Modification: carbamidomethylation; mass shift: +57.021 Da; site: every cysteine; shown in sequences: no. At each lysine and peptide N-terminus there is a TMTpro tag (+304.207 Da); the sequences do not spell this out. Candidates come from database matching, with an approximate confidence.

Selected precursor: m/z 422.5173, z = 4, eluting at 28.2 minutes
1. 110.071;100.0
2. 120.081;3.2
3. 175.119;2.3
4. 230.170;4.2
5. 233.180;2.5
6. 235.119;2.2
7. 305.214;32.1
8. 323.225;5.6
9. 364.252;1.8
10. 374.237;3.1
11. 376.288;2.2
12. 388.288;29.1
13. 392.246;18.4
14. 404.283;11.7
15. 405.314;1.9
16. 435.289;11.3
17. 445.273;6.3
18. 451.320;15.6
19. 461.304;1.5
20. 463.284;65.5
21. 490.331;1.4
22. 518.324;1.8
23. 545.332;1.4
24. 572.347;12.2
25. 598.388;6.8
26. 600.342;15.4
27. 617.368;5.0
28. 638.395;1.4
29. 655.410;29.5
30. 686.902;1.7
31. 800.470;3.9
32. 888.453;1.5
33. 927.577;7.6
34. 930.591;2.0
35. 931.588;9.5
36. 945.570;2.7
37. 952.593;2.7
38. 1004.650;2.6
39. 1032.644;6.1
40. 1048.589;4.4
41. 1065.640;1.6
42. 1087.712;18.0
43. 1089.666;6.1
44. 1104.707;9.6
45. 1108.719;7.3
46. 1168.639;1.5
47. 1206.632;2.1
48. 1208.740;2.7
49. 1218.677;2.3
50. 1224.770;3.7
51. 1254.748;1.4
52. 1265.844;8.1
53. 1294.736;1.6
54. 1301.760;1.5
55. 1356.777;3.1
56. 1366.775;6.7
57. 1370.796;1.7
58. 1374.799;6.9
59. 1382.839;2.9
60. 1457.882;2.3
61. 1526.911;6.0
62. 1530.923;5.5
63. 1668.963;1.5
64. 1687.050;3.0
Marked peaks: [(110.07, "Imm-H"), (463.28, "b2"), (305.21, "tag ion"), (655.41, "y3"), (392.25, "b1"), (1087.71, "y4"), (451.32, "y1"), (600.34, "b3"), (572.35, "a3"), (435.29, "a2"), (598.39, "y2"), (445.27, "b2-18"), (1032.64, "b4"), (1089.67, "b5"), (1224.77, "y5"), (120.08, "Imm-F"), (1687.05, "p"), (1004.65, "a4"), (364.25, "a1"), (545.33, "b5(2+)"), (490.33, "internal KG")]
Rank 1: SAHKGFK
Posterior probability: 99%
Other possibilities: none found
Mods: only the fixed ones | Elemental formula: C59[13C]21H130N14[15N]6O18 | Calculated monoisotopic mass: 1686.0399 Da | Intensity explained: 66% | Bonds covered: 6 of 6

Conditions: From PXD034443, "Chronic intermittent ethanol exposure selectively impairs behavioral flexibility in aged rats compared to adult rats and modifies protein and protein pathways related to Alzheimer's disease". Organism(s): Rattus norvegicus. Recorded for this sample: material: hippocampus; time: aged (70 weeks old at start); tmt mix: ethanol gavage and water gavage rats; fraction: 19. Digestion of the proteins employed trypsin. Spectra were acquired on Q Exactive HF.